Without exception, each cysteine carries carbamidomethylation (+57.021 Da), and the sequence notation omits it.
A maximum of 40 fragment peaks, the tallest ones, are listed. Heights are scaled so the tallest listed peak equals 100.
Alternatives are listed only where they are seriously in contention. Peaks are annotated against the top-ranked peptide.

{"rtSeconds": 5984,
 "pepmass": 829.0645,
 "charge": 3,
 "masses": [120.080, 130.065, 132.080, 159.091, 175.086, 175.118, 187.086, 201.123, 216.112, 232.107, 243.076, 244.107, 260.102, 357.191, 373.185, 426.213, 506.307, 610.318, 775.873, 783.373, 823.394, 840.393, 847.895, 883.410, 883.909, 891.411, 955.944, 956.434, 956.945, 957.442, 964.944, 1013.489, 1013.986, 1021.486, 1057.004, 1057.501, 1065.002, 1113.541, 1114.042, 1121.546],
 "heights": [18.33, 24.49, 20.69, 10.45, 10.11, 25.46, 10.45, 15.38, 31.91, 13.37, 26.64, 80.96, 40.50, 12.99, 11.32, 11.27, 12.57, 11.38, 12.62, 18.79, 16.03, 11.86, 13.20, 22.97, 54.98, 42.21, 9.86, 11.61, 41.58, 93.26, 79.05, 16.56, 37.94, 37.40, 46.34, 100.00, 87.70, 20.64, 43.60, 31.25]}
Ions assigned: -
What it could be: no reliable match
Precursor neutral mass: 2484.172 Da

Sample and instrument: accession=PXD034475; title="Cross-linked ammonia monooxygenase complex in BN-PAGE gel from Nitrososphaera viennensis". Sample organism: Nitrososphaera viennensis EN76. Sample conditions: strain: EN76; material: membrane protein complex (ammonia monooxygenase band); treatment: DSSO cross-linking; medium: freshwater medium with ammonium chloride and pyruvate, continuous culture; extract: DDM membrane extract, BN-PAGE band 7. The protease here was trypsin. Measured on Q Exactive HF (HCD).